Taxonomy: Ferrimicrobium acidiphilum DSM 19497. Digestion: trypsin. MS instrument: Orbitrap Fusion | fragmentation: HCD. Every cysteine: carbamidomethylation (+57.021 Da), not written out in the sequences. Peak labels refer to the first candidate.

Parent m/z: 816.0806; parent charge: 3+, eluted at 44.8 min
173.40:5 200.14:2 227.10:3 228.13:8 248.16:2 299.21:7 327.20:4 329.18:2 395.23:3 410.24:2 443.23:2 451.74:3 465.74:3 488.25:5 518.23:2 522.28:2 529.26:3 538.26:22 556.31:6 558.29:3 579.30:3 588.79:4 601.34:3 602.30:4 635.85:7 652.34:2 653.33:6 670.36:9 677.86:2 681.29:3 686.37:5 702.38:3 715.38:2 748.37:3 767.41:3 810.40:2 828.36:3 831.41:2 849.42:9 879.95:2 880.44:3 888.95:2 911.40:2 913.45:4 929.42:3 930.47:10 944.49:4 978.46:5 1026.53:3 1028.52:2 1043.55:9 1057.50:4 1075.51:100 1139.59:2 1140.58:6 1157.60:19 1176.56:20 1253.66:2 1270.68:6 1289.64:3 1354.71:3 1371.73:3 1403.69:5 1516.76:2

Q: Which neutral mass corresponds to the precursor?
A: 2445.220 Da, i.e. (m/z − 1.00728) × 3.

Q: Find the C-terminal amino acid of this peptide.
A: K = lysine.

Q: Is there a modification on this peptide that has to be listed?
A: Yes, as follows: oxidation to kynurenine on W17.

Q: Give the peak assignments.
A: y(2) (248.16); y(3) (395.23); y(4) (558.29); y(5) (748.37); y(6) (849.42); y(7) (978.46); y(8) (1075.51); y(8)^2 (538.26); y(9) (1176.56); y(9)^2 (588.79); y(10) (1289.64); y(11) (1403.69); y(12) (1516.76); y(14)^2 (888.95); b(3) (228.13); b(4) (327.20); b(6) (556.31); b(7) (670.36); b(8) (767.41); b(9) (930.47); b(10) (1043.55); b(11) (1157.60); b(12) (1270.68); b(13) (1371.73); y(6)-H2O (831.41); y(8)-H2O (1057.50); y(8)-H2O^2 (529.26); y(14)-H2O^2 (879.95); y(14)-NH3^2 (880.44); b(5)-H2O (410.24); b(7)-H2O (652.34); b(7)-NH3 (653.33); b(9)-NH3 (913.45); b(10)-NH3 (1026.53); b(11)-H2O (1139.59); b(11)-NH3 (1140.58); b(12)-NH3 (1253.66); b(13)-NH3 (1354.71); a(3) (200.14); a(4) (299.21); prec-NH3^3 (810.40); int PE (227.10); int VTQ (329.18); int VTQN (443.23); int NPYL (488.25); int PETW(kyn) (518.23); int PYLNL (601.34); int PETW(kyn)Y (681.29); int PYLNLT (702.38); int PETW(kyn)YF (828.36)

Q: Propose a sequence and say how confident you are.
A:
1) LGGVTQNPYLNLTPETW(kyn)YFTK, probability 90%

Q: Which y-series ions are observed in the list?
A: y2, y3, y4, y5, y6, y7, y8, y9, y10, y11, y12 and y14.

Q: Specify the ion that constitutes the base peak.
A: You are looking at y(8) at m/z 1075.51, which corresponds to the last 8 residues (PETWYFTK), charge 1+.

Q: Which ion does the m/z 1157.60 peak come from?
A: m/z 1157.60 is identified as b(11), representing the first 11 residues (LGGVTQNPYLN), charge 1+.